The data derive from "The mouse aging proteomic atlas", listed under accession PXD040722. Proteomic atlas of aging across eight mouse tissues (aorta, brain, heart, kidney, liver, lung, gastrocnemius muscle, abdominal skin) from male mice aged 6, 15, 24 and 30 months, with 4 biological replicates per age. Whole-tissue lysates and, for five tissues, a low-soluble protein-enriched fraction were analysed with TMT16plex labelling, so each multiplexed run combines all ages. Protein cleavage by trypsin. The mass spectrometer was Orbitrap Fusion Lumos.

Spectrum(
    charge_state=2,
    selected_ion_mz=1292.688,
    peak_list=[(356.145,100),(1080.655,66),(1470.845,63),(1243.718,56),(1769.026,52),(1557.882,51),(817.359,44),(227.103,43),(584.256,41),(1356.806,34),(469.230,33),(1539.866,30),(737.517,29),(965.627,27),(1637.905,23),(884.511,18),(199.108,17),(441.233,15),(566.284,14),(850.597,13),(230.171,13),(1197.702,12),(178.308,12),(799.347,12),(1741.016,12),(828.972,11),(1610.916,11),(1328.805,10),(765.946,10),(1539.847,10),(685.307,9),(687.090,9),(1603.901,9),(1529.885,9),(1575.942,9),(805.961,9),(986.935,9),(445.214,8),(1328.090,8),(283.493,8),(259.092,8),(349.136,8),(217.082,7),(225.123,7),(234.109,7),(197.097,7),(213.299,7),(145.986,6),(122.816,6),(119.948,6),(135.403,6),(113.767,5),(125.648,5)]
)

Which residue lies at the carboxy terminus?
Asparagine, i.e. N.

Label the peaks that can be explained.
m/z 199.108: PE-CO internal
m/z 217.082: y2-NH3
m/z 227.103: PE internal
m/z 234.109: y2
m/z 259.092: EE internal
m/z 349.136: y3
m/z 356.145: PEE internal
m/z 469.230: LPEE internal
m/z 566.284: PLPEE internal
m/z 584.256: PEEID internal
m/z 685.307: PEEIDT internal
m/z 737.517: b1
m/z 799.347: y7-H2O
m/z 817.359: y7
m/z 850.597: b2
m/z 884.511: b10²⁺
m/z 965.627: b3
m/z 1080.655: b4
m/z 1243.718: b5
m/z 1328.805: a6
m/z 1356.806: b6
m/z 1470.845: b7
m/z 1529.885: a8
m/z 1539.866: b8-H2O
m/z 1557.882: b8
m/z 1637.905: b9-NH3

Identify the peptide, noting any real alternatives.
{"[TMTpro]-K[TMTpro]LDDYLNSPLPEEIDTN": 0.99}

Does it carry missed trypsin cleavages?
1 found, after K1.

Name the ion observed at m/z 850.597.
The ion b2 accounts for m/z 850.597: the first 2 residues (KL), charge 1+.